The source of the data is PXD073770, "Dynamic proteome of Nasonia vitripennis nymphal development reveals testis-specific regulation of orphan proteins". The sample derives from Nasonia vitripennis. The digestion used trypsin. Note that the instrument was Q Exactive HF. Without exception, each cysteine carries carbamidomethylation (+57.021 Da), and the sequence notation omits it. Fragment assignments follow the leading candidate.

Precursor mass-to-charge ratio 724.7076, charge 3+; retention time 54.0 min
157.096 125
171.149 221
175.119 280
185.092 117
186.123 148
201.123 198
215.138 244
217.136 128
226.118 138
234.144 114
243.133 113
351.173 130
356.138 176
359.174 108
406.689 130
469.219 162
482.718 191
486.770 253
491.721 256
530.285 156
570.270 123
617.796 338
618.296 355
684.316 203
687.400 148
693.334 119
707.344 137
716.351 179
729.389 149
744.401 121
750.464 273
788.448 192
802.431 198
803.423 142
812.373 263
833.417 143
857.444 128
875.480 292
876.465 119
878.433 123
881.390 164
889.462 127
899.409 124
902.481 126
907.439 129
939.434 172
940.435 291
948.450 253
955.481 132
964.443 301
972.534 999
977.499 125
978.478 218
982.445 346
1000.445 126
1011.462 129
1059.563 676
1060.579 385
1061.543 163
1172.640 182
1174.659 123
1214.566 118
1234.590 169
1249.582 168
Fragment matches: SP-CO internal = 157.096; SP internal = 185.092; IS internal = 201.123; IT internal = 215.138; EL internal = 243.133; b3+ = 356.138; b8++ = 406.689; b4+ = 469.219; y9++ = 486.770; b10-H2O++ = 491.721; y10++ = 530.285; b5+ = 570.270; b7+ = 684.316; y6+ = 687.400; y7+ = 788.448; b8+ = 812.373; y8+ = 875.480; b9-H2O+ = 881.390; b9+ = 899.409; b19-NH3++ = 948.450; y9+ = 972.534; b10-H2O+ = 982.445; b10+ = 1000.445; y10+ = 1059.563; y11+ = 1172.640
Matches:
1) SMHITGGQSTISPSTAELNLK (90%)
Modified residues: none | Chemical formula: C91H154N26O33S | Theoretical neutral mass: 2171.0892 Da | Matched intensity: 47% | Bonds covered: 12 of 20 | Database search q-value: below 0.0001 | Order not fixed by the main ion series: S1-H3, A16-K21